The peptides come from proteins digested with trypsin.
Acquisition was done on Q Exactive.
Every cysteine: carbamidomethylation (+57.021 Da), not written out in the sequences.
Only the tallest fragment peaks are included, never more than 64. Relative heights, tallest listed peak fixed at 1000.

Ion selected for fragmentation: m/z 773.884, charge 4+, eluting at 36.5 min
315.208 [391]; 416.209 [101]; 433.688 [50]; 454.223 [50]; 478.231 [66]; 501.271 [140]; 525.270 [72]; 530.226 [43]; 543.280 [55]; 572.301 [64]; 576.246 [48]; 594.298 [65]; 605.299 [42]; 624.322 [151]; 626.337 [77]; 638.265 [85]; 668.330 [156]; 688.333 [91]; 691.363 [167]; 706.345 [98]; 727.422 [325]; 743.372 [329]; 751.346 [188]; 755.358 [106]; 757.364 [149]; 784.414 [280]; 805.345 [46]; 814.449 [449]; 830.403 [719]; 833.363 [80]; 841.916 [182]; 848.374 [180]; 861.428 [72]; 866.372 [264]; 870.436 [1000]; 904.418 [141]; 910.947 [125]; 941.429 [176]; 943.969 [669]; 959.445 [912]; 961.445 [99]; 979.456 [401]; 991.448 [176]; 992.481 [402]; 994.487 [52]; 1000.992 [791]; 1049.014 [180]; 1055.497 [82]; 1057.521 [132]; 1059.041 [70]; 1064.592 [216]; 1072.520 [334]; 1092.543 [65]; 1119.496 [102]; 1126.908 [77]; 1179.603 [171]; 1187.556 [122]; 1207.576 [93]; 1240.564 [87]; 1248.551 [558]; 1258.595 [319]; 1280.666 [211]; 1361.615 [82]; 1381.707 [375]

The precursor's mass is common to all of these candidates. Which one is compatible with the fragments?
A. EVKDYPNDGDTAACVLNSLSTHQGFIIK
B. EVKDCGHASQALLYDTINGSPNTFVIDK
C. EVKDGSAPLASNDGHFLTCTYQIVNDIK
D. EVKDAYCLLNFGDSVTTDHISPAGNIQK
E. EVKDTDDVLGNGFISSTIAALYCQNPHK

Candidate D: EVKDAYCLLNFGDSVTTDHISPAGNIQK.

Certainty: 0.99
Ion assignments: 870.436 is y(17)++ | 1000.992 is y(19)++ | 943.969 is y(18)++ | 814.449 is y(8) | 992.481 is y(19)-NH3++ | 979.456 is b(8) | 1381.707 is y(13) | 727.422 is y(7) | 1258.595 is b(23)-H2O++ | 784.414 is y(15)++ | 866.372 is b(7) | 1064.592 is y(10) | 1280.666 is y(12) | 841.916 is y(16)++ | 1049.014 is y(20)-NH3++ | 848.374 is b(7)-H2O | 1179.603 is y(11) | 691.363 is y(13)++ | 668.330 is b(11)-H2O++ | 1057.521 is y(20)++ | 961.445 is b(8)-H2O | 706.345 is b(6) | 688.333 is b(6)-H2O | 861.428 is y(17)-H2O++ | 525.270 is b(5)-H2O | 478.231 is internal-KDAY | 1092.543 is b(9) | 543.280 is b(5) | 454.223 is b(4)-H2O | 433.688 is b(7)++